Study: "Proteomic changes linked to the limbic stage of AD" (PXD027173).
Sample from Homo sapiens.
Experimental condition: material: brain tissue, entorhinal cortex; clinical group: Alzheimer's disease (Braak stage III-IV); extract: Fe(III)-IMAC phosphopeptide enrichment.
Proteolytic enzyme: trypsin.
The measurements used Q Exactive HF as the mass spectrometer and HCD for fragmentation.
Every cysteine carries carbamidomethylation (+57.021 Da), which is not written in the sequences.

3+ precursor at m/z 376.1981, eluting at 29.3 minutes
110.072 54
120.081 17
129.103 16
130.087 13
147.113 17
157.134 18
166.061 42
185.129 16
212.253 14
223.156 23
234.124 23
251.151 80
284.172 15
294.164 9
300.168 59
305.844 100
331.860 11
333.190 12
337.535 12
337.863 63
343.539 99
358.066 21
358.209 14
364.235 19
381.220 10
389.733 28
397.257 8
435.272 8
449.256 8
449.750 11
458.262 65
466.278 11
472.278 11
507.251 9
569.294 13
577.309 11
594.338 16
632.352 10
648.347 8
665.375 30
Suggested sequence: IHLAQS(+79.97)LHK
Certainty: confident
Mods: phosphorylation on S6 | Molecular formula: C47H80N15O15P | Calculated mass: 1125.5696 Da | Precursor mass error: +2.5 ppm | Matched intensity: 55% | Cleavages seen: 7 of 8 | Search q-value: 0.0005 | Protein match: Exportin-2 (CSE1L, P55060) | Location: 926-934 | Neutral mass: 1125.572 Da | Residues the ladder does not order: Q5-S6
Marked peaks: {"y1": 147.113, "y2": 284.172, "y3": 397.257, "y8++": 507.251, "b2": 251.151, "b3": 364.235, "b4": 435.272, "y1-H2O": 129.103, "y1-NH3": 130.087, "y4-H3PO4": 466.278, "y5-H3PO4": 594.338, "y6-H3PO4": 665.375, "y6-H3PO4++": 333.190, "y7-H3PO4++": 389.733, "y8-H3PO4++": 458.262, "b6-H3PO4": 632.352, "a2": 223.156, "precursor-H3PO4+++": 343.539, "internal-LA-CO": 157.134, "internal-LA": 185.129, "immonium H": 110.072}